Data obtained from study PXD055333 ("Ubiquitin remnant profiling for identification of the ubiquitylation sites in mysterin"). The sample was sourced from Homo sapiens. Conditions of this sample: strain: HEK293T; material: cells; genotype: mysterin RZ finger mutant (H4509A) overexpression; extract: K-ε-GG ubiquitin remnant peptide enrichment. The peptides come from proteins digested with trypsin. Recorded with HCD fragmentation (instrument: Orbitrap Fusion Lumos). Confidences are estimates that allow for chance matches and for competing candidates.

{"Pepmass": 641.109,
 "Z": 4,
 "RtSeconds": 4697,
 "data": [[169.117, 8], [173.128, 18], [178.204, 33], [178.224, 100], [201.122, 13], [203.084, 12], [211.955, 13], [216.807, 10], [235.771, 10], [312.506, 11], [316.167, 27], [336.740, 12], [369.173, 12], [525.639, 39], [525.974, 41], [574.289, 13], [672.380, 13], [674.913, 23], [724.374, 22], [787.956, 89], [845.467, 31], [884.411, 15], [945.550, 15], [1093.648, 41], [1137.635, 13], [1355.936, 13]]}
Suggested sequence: MALVSGISLDPEAAIGVTK(gg)RPPPK
Reliability: 0.85
Elemental formula: C113H193N31O34S
Calculated mass: 2560.4047 Da
Intensity explained: 54%
Bonds covered: 7 of 23
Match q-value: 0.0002
Source protein: Syntaxin-16 (STX16, O14662)
Position in protein: 54-77
Fragment assignments: internal-IS-CO 173.13; internal-IS 201.12; b2 203.08; b3 316.17; y14^3 525.64; y14^3 iso1 525.97; b7 672.38; y12^2 674.91; y14^2 787.96; y15^2 845.47; y9 1093.65